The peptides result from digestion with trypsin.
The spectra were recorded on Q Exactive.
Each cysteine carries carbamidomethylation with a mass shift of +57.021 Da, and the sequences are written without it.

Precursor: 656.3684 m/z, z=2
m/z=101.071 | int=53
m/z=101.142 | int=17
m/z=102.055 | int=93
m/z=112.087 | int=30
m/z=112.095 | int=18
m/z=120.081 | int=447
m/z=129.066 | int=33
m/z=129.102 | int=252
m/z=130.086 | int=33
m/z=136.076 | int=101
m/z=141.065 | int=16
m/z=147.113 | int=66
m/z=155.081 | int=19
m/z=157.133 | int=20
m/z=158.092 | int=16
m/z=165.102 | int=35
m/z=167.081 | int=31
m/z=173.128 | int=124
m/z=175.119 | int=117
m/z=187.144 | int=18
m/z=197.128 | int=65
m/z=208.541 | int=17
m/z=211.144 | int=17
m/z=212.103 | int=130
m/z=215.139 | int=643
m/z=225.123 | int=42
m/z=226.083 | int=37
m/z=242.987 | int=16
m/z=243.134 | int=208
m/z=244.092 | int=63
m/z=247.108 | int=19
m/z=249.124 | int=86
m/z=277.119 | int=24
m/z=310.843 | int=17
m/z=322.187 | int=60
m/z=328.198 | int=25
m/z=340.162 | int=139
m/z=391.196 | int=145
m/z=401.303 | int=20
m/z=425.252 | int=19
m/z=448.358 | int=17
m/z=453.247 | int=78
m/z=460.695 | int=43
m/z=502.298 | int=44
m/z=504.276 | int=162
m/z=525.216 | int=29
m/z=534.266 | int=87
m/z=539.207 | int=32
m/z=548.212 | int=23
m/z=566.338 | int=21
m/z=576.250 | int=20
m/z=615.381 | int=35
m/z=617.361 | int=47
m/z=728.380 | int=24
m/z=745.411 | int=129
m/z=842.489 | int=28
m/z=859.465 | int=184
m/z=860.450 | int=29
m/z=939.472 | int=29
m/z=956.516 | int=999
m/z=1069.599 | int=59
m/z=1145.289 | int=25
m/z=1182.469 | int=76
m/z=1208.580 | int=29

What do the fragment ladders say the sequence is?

The precursor has m/z 656.3684 and charge 2+, which gives a neutral mass of 1310.722 Da.

y-ion ladder, read starting at the C-terminus, from H2O plus a proton (19.018):
y1 175.119: +156.101 = R
y3 391.196: +216.077 = a gap that fits D + T, or E + S (order open)
y4 504.276: +113.080 = L/I
y5 617.361: +113.085 = L/I
y6 745.411: +128.050 = Q
y7 859.465: +114.054 = N
y8 956.516: +97.051 = P
y9 1069.599: +113.083 = L/I
Going from the last y ion to the whole peptide (MH+): 242.13 = a gap that fits E + L/I, or K + N (order open)

These steps get as far as (242.13 Da)LPNQLL(216.077 Da)R, leaving the gaps open. Leu and Ile weigh the same, so both are written L.

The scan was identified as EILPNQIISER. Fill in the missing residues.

The gap of 242.13 is EI, calculated 242.127.
The gap of 216.077 is SE, calculated 216.075.
Its calculated mass is 1310.719 Da, and the precursor gives 1310.722.

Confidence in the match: 0.99
Peak annotations:
- y(1), 175.119
- y(3), 391.196
- y(4), 504.276
- y(5), 617.361
- y(6), 745.411
- y(7), 859.465
- y(8), 956.516
- y(9), 1069.599
- b(2), 243.134
- y(1)-17, 158.092
- b(2)-18, 225.123
- a(1), 102.055
- a(2), 215.139
- int(LP), 211.144
- int(PN), 212.103
- int(PNQ), 340.162
- int(LPNQ), 453.247
- immonium Q, 101.071
- immonium R-17, 112.087